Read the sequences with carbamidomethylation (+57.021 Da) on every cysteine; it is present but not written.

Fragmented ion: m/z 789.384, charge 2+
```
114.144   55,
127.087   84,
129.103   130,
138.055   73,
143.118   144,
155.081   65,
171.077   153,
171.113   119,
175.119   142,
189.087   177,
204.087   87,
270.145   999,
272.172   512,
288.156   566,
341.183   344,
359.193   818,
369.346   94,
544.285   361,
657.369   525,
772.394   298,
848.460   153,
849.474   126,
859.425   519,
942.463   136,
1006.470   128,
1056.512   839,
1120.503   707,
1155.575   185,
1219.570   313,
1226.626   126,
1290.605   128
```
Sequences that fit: {"STVAVNM(+15.99)SDLGSQPR": "99%"}
Molecular formula: C63H108N20O25S; Calculated mass: 1576.7515 Da; Backbone bonds with an ion: 11 of 14; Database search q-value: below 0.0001; Organism: Mus musculus; Order taken from the database: S1-T2, G11-Q13
Identified fragments: y1 (175.119), y2 (272.172), y5 (544.285), y6 (657.369), y7 (772.394), y8 (859.425), y9 (1006.470), y10 (1120.503), y11 (1219.570), y12 (1290.605), b2 (189.087), b3 (288.156), b4 (359.193), y9-CH4SO (942.463), y10-CH4SO (1056.512), y11-CH4SO (1155.575), b2-H2O (171.077), b3-H2O (270.145), b4-H2O (341.183), int(VA-CO) (143.118), int(VA) (171.113)

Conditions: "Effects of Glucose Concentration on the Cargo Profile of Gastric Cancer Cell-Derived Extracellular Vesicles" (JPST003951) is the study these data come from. The sample was obtained from Mus musculus. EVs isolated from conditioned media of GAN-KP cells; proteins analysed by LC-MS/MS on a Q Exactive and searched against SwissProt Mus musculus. Sample details: strain: GAN-KP gastric cancer cells; material: extracellular vesicles from conditioned medium. Digestion enzyme: trypsin. The data come from Q Exactive.